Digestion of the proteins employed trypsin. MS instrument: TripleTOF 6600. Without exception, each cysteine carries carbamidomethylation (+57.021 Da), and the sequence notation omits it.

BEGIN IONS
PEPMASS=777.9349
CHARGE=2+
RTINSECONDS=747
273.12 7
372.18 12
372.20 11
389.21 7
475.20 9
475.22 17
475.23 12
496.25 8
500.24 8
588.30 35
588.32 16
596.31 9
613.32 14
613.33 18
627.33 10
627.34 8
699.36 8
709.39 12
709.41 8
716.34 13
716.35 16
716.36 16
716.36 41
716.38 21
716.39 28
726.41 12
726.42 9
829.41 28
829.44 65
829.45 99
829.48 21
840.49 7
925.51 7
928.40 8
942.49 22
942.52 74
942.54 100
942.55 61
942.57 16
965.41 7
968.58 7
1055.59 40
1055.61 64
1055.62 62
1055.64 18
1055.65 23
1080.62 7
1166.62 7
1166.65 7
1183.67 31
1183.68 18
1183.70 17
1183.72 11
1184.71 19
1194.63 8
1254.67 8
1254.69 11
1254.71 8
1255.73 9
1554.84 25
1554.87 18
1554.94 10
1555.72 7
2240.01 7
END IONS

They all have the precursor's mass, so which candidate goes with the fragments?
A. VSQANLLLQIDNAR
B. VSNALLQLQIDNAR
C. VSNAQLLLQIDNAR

Candidate C. Count the b and y ions that match: 10 for A, 9 for B and 13 for C.

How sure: 0.99
Fragment matches: y(4) = 475.23, y(5) +I = 588.30, y(6) +Q = 716.36, y(7) +L = 829.45, y(8) +L = 942.54, y(9) +L = 1055.62, y(10) +Q = 1183.68, y(11) +A = 1254.71, b(4) = 372.18, b(5) +Q = 500.24, b(6) +L = 613.33, b(7) +L = 726.41, b(10) +LQI = 1080.62, y(8)-NH3 = 925.51, y(10)-NH3 = 1166.65, b(6)-NH3 = 596.31, b(7)-NH3 = 709.39, precursor = 1554.87, y(11) isotope = 1255.73